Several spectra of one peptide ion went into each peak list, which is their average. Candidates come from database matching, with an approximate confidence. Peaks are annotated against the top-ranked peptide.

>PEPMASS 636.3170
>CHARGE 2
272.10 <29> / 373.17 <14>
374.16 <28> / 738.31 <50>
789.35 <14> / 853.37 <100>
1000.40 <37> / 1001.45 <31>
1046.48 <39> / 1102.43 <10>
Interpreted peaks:
853.37,y8
738.31,y7
1000.40,y9
272.10,b3
374.16,y3
Peptide: GITFDSGGYNIK 0.90
Elemental formula: C57H86N14O19; Bond coverage: 4 of 11

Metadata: Source species: Zea mays. Dissociation method: HCD. Fragment m/z values are accurate only to about 0.5.